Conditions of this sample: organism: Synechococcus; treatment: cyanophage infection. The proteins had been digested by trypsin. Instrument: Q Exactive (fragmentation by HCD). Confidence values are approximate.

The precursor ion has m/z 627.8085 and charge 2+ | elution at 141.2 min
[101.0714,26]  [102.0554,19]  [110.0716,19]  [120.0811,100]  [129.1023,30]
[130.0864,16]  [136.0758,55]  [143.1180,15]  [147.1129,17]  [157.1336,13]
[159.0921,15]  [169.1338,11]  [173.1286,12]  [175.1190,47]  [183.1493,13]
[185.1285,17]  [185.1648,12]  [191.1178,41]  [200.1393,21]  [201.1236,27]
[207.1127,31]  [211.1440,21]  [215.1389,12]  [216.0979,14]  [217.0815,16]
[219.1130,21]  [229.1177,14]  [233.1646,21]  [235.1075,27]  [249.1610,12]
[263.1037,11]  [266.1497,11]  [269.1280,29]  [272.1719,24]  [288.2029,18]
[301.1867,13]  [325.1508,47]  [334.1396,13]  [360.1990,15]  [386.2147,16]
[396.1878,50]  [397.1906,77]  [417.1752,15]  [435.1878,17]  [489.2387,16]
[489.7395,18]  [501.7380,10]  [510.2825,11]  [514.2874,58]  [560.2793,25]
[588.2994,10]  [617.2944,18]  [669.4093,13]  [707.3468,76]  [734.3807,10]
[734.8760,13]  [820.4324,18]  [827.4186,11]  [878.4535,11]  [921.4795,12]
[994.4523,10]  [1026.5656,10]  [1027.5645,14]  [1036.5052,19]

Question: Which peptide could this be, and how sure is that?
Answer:
- AFDTIFAEGQR, probability 0.99

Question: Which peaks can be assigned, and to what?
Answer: F immonium 120.0811; y6 707.3468; y1 175.1190; a2 191.1178; Q immonium 101.0714; y5 560.2793; b2 219.1130; E immonium 102.0554; y9 1036.5052; y7 820.4324; b4 435.1878; y4 489.2387; y3 360.1990; b4-H2O 417.1752; b3 334.1396; y8 921.4795

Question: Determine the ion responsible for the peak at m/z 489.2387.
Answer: The ion observed at m/z 489.2387 is y4. It represents the last 4 residues (EGQR), charge 1+.

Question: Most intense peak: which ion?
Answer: The peak at m/z 120.0811 comes from F immonium, that is, the immonium ion of phenylalanine.

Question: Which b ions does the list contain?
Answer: b2, b3 and b4.

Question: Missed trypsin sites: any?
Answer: No site was missed.